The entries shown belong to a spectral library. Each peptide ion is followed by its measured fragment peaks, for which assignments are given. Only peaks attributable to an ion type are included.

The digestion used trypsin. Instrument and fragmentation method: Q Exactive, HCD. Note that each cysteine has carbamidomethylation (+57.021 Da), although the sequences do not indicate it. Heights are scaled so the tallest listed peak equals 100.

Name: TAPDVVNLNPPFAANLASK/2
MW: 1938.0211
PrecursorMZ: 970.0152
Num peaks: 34
147.112 5 y(1)
185.127 3 internal LA
213.086 13 internal PD
228.133 4 internal NL
234.144 4 y(2)
242.149 4 a(3)
305.182 4 y(3)
312.154 18 internal PDV
411.224 9 internal PDVV
466.228 7 b(5)-H2O
484.242 7 b(5)
525.266 8 internal PDVVN
532.309 4 y(5)
565.298 6 y(11)++
583.314 4 b(6)
598.295 4 internal PPFAAN
603.342 4 y(6)
638.349 10 internal PDVVNL
679.330 4 b(7)-H2O
680.328 5 b(7)-NH3
792.423 6 b(8)-H2O
810.430 8 b(8)
883.972 9 y(17)++
906.460 4 b(9)-H2O
907.455 9 b(9)-NH3
918.503 9 y(9)
924.475 7 b(9)
997.527 4 y(10)-H2O
1015.553 100 y(10)
1112.564 3 y(11)-NH3
1129.595 33 y(11)
1242.686 10 y(12)
1356.723 20 y(13)
1455.797 10 y(14)
Est. probability: 0.99

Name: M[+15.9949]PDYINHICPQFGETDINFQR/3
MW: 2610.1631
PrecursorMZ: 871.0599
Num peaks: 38
181.096 14 b(2)-CH4SO
226.117 31 internal PQ
228.134 9 internal IN
303.175 9 y(2)
386.146 10 internal CPQ
444.186 14 b(7)++
500.730 9 b(8)++
523.181 10 b(4)
564.287 21 y(4)
571.739 10 b(9)-H2O++
580.745 26 b(9)++
677.373 31 y(5)
693.300 32 b(11)++
717.830 15 y(12)-NH3++
726.346 56 y(12)++
750.314 9 b(6)
792.396 27 y(6)
795.356 9 b(13)++
806.357 19 y(13)++
849.726 22 precursor-CH4SO+++
859.377 11 a(7)
865.065 10 precursor-H2O+++
887.365 17 b(7)
893.442 44 y(7)
1000.449 21 b(8)
1022.488 24 y(8)
1061.493 9 y(9)-H2O
1079.505 100 y(9)
1096.481 15 b(9)-CH4SO
1126.534 13 y(18)++
1160.478 38 b(9)
1184.053 10 y(19)++
1226.575 61 y(10)
1232.577 12 y(20)++
1337.610 15 y(11)-NH3
1354.626 9 y(11)
1451.685 58 y(12)
1611.714 21 y(13)
Est. probability: 0.99

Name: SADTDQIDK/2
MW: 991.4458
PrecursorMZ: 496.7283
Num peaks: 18
74.061 11 immonium T
84.045 10 immonium Q-NH3
84.081 36 immonium K-NH3
86.097 60 immonium L/I
88.040 10 immonium D
101.071 13 immonium Q
129.102 59 y(1)-H2O
130.086 19 y(1)-NH3
131.081 100 a(2)
141.065 7 b(2)-H2O
147.112 69 y(1)
159.076 64 b(2)
262.139 8 y(2)
274.102 7 b(3)
375.227 7 y(3)
618.308 10 y(5)
719.356 15 y(6)
834.381 41 y(7)
Est. probability: 0.99